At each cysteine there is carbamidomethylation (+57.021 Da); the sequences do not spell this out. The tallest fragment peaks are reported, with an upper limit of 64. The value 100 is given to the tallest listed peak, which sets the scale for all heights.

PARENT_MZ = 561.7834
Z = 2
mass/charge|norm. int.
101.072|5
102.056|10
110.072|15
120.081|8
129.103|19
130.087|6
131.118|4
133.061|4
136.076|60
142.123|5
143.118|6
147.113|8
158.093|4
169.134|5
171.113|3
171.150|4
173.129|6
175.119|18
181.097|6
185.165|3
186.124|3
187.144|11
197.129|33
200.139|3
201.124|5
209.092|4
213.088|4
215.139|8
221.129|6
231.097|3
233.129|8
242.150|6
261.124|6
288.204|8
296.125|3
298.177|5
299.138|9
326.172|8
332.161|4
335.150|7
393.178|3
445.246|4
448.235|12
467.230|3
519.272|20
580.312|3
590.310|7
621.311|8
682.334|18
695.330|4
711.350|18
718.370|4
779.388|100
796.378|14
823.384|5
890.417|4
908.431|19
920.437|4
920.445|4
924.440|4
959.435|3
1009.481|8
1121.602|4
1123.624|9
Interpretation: LTEPYALCR (prob. 0.99)
Modifications: only the fixed ones | Chemical formula: C49H79N13O15S | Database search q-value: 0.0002 | Source protein: Uncharacterized protein (Tb05.26C7.190, Q57X47) | Measured neutral mass: 1121.552 Da
Interpreted peaks: y1 at 175.119, y2 at 335.150, y3 at 448.235, y4 at 519.272, y5 at 682.334, y6 at 779.388, y7 at 908.431, y8 at 1009.481, b2 at 215.139, y1-NH3 at 158.093, y7-H2O at 890.417, b2-H2O at 197.129, b3-H2O at 326.172, a2 at 187.144, internal-TE-H2O at 213.088, internal-TE at 231.097, internal-PY-CO at 233.129, internal-PY at 261.124, internal-PYA at 332.161, internal-PYAL at 445.246, immonium E at 102.056, immonium Y at 136.076

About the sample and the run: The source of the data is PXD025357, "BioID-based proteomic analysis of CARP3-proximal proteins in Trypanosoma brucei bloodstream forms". The sample under study is from Trypanosoma brucei. Conditions of this sample: material: cells; time: bloodstream form. Protein digestion was performed with trypsin. Spectra from Q Exactive. Peaks come from MaxQuant's processed lists, in which most multiply charged fragments are given as 1+.